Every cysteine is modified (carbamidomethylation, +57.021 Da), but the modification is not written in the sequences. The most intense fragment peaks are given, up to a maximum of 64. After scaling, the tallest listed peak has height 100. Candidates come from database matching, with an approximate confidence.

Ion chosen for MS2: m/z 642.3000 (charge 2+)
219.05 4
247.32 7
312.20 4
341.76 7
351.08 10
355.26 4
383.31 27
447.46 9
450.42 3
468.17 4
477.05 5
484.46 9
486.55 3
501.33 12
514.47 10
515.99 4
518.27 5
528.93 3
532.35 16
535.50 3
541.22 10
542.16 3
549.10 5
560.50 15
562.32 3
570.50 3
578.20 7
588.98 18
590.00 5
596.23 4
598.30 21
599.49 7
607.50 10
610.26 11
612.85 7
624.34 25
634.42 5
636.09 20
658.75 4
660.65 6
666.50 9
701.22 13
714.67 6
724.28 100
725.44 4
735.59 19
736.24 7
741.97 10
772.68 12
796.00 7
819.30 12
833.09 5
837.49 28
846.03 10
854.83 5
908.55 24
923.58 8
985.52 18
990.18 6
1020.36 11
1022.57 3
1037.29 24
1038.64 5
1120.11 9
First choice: M[Oxidation]VEAIGNSDGFK
Posterior probability: 99%
Close rivals: nothing close
Calculated monoisotopic mass: 1282.5864 Da; Share of listed intensity explained: 31%; Bond coverage: 5 of 11; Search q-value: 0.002; Species: Acetobacterium wieringae
Peak labels:
219.05 4 a2
247.32 7 b2
312.20 4 unknown
341.76 7 unknown
351.08 10 y3
355.26 4 unknown
383.31 27 unknown
447.46 9 unknown
450.42 3 unknown
468.17 4 unknown
477.05 5 unknown
484.46 9 unknown
486.55 3 unknown
501.33 12 unknown
514.47 10 unknown
515.99 4 unknown
518.27 5 unknown
528.93 3 unknown
532.35 16 a5
535.50 3 unknown
541.22 10 unknown
542.16 3 unknown
549.10 5 unknown
560.50 15 unknown
562.32 3 unknown
570.50 3 unknown
578.20 7 unknown
588.98 18 unknown
590.00 5 unknown
596.23 4 unknown
598.30 21 unknown
599.49 7 unknown
607.50 10 unknown
610.26 11 unknown
612.85 7 unknown
624.34 25 unknown
634.42 5 unknown
636.09 20 unknown
658.75 4 unknown
660.65 6 unknown
666.50 9 unknown
701.22 13 unknown
714.67 6 unknown
724.28 100 y7
725.44 4 y7 13C
735.59 19 unknown
736.24 7 unknown
741.97 10 unknown
772.68 12 unknown
796.00 7 unknown
819.30 12 unknown
833.09 5 unknown
837.49 28 y8
846.03 10 unknown
854.83 5 unknown
908.55 24 y9
923.58 8 unknown
985.52 18 unknown
990.18 6 unknown
1020.36 11 unknown
1022.57 3 unknown
1037.29 24 y10
1038.64 5 unknown
1120.11 9 unknown

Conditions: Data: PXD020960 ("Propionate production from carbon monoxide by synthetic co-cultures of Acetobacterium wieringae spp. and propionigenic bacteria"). Organisms in this study: Acetobacterium wieringae and Anaerotignum neopropionicum DSM 3847. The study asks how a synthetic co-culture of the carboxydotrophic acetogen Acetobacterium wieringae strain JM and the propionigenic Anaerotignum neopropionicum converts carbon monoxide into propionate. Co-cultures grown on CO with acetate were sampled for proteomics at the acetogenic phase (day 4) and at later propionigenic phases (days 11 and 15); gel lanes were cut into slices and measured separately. The protein sample was treated with trypsin for digestion. The spectra come from LTQ Orbitrap, and fragmentation was by CID. Low-resolution MS/MS; allow 0.5 m/z on fragment masses.